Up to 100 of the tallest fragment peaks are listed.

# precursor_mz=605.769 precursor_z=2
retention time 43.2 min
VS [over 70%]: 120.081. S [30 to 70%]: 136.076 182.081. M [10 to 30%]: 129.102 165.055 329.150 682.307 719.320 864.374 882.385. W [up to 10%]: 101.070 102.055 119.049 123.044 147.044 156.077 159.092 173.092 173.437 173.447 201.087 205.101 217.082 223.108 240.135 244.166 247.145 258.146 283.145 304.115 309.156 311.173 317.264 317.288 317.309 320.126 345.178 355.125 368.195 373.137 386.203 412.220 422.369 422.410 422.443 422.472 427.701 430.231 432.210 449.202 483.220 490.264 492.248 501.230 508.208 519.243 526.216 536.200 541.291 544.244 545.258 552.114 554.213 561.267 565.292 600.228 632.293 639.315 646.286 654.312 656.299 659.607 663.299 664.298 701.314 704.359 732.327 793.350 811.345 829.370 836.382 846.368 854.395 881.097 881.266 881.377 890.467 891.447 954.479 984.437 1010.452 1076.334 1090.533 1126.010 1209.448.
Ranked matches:
- AEKTDSSYFY: 0.99
Modified residues: none
Formula: C55H75N11O20
Calculated monoisotopic mass: 1209.5190 Da
Explained intensity: 60%
Bonds covered: 7 of 9
Order not fixed by the main ion series: A1-E2, K3-T4
Peaks accounted for:
imm E	102.055
imm F	120.081
imm Y	136.076
a2	173.092
y1	182.081
b2	201.087
int TD	217.082
int EK-H2O	240.135
int EK	258.146
int TDS	304.115
b3-H2O	311.173
y2	329.150
int KTD	345.178
b4-H2O	412.220
b4	430.231
int KTDS	432.210
b5	545.258
b6	632.293
b7-H2O	701.314
b7	719.320
a8	854.395
b8-H2O	864.374
b8	882.385
y8	1010.452

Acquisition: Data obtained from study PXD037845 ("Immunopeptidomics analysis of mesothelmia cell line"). Derived from Homo sapiens. No enzymatic digestion preceded the measurement of these peptides. Instrument: Orbitrap Fusion.